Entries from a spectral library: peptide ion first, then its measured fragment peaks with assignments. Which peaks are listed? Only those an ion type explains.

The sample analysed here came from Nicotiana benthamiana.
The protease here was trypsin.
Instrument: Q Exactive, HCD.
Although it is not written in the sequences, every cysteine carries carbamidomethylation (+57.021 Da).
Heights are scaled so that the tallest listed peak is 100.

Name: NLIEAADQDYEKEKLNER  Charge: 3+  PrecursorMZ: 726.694
175.119 | 18 = y1
200.139 | 100 = a2
215.138 | 11 = int IE-CO
228.133 | 54 = b2
243.133 | 13 = int IE
244.092 | 12 = int DQ
341.217 | 24 = b3
531.294 | 9 = y4
659.384 | 13 = y5
783.869 | 21 = y12++
788.430 | 10 = y6
819.389 | 30 = y13++
854.907 | 59 = y14++
910.423 | 30 = y15-H2O++
910.925 | 37 = y15-NH3++
916.522 | 13 = y7
919.428 | 88 = y15++
975.970 | 80 = y16++
1208.639 | 11 = y9
Est. probability: 0.99

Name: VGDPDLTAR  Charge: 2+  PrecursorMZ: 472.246
157.097 | 16 = b2
158.092 | 7 = y1-NH3
175.119 | 31 = y1
185.092 | 7 = int DP-CO
213.087 | 11 = int DP
272.124 | 15 = b3
336.687 | 42 = y6++
347.204 | 11 = y3
460.288 | 33 = y4
575.315 | 28 = y5
672.368 | 100 = y6
787.395 | 14 = y7
844.416 | 39 = y8
Est. probability: 0.99

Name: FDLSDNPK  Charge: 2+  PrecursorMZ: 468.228
226.155 | 16 = y2-H2O
235.108 | 54 = a2
244.166 | 55 = y2
263.102 | 43 = b2
358.210 | 19 = y3
473.236 | 20 = y4
560.271 | 67 = y5
673.351 | 100 = y6
788.373 | 66 = y7
Est. probability: 0.99

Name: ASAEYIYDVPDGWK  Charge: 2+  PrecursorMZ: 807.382
159.091 | 25 = immonium W
212.103 | 27 = b3-H2O
359.156 | 22 = b4
364.151 | 23 = int AEY
390.211 | 20 = y3
602.293 | 100 = y5
701.362 | 28 = y6
816.394 | 31 = y7
979.451 | 66 = y8
1092.536 | 53 = y9
1255.604 | 23 = y10
Est. probability: 0.99

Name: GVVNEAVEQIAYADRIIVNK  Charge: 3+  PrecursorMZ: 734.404
157.097 | 73 = b2
256.165 | 34 = b3
261.156 | 80 = y2
315.131 | 51 = int NEA
343.162 | 41 = int VNE
360.225 | 36 = y3
414.200 | 33 = int VNEA
766.923 | 79 = y13++
816.458 | 90 = y14++
851.976 | 93 = y15++
916.506 | 34 = y16++
973.523 | 100 = y17++
1091.624 | 50 = y9
1162.654 | 98 = y10
1275.728 | 41 = y11
Est. probability: 0.99